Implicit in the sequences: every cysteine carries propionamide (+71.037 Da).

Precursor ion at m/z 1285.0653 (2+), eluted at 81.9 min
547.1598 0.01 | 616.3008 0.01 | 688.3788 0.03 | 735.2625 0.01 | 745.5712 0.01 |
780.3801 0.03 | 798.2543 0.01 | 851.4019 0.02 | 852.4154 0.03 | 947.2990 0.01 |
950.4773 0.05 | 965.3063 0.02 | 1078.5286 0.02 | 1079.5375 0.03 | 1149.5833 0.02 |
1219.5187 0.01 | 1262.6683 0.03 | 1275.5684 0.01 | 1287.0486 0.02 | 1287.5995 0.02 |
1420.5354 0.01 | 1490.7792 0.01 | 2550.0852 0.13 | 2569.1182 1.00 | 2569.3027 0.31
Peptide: NDDDSSEAMNDILAQVATNTETSK
Assignment confidence: 90%
Share of listed intensity explained: 68%; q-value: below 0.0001; From protein: AP-1 complex subunit gamma-1 (AP1G1, O43747); Organism: Homo sapiens
Peaks accounted for:
547.1598 0.01 b5 | 616.3008 0.01 ? | 688.3788 0.03 y13 2+ | 735.2625 0.01 ? | 745.5712 0.01 ? |
780.3801 0.03 y7 | 798.2543 0.01 ? | 851.4019 0.02 y8 | 852.4154 0.03 ? | 947.2990 0.01 b9-H2O |
950.4773 0.05 y9 | 965.3063 0.02 b9 | 1078.5286 0.02 y10 | 1079.5375 0.03 ? | 1149.5833 0.02 y11 |
1219.5187 0.01 y23-NH3 2+ | 1262.6683 0.03 y12 | 1275.5684 0.01 ? | 1287.0486 0.02 ? | 1287.5995 0.02 ? |
1420.5354 0.01 b13 | 1490.7792 0.01 y14 | 2550.0852 0.13 ? | 2569.1182 1.00 precursor | 2569.3027 0.31 ?

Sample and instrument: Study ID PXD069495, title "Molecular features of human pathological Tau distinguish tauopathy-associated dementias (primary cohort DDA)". Origin (species): Homo sapiens. Recorded for this sample: material: cerebral cortex; clinical group: chronic traumatic encephalopathy; extract: sarkosyl-insoluble fraction. Protease used: trypsin. Acquisition was done on timsTOF Pro.